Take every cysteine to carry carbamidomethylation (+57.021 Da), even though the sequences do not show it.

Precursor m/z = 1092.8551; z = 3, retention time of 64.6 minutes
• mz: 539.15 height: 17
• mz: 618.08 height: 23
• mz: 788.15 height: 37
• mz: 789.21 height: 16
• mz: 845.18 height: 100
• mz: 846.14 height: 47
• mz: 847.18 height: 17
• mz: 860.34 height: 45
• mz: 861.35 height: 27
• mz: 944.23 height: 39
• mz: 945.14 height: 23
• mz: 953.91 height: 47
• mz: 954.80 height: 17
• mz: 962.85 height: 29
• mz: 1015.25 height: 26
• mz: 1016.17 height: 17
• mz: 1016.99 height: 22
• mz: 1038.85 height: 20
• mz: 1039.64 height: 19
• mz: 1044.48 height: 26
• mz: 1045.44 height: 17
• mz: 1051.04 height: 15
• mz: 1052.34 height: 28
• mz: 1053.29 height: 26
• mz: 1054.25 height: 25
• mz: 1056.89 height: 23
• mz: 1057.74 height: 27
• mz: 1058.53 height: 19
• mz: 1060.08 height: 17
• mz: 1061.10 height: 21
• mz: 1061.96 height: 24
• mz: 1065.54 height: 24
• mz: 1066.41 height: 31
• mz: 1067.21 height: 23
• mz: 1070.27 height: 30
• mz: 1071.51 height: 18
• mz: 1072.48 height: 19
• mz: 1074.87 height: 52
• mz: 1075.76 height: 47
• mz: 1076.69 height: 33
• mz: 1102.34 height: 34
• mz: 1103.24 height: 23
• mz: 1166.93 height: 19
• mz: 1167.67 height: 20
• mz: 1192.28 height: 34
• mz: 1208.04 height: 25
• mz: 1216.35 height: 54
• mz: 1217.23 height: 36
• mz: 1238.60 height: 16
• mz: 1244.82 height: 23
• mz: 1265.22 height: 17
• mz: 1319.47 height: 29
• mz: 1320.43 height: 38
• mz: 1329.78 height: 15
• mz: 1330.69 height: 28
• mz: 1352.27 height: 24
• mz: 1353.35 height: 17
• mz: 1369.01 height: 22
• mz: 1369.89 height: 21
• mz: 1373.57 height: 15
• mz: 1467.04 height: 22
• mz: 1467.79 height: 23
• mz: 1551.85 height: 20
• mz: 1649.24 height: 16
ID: EVDPVVYNM[Oxidation]LHEDPGNVSYSAVGGLSDQIR
Chance of being right: 0.99
Alternatives: none
Modifications: oxidation on M9
Formula: C141H218N38O50S
Bonds covered: 13 of 29
Measured neutral mass: 3275.543 Da
Residues whose order the peaks leave open: E1-D3, P4-V5, Y7-L10, H11-D13, P14-V17, S18-Y19, G24-L25, D27-R30
Interpreted peaks: {"y5": 618.08, "y7": 788.15, "y7 iso1": 789.21, "y8": 845.18, "y8 iso1": 846.14, "y17++": 860.34, "y9": 944.23, "y9 iso1": 945.14, "b17-H2O++": 953.91, "b17++": 962.85, "y10": 1015.25, "y10 iso1": 1016.17, "y20++": 1051.04, "y11": 1102.34, "y11 iso1": 1103.24, "b21++": 1166.93, "b22++": 1216.35, "b23++": 1244.82, "y24++": 1319.47, "b25++": 1329.78, "y25++": 1369.01, "b26++": 1373.57, "y27++": 1467.04}

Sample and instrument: The protease here was trypsin. The technique used to fragment the peptides was CID. Fragment m/z values are accurate only to about 0.5.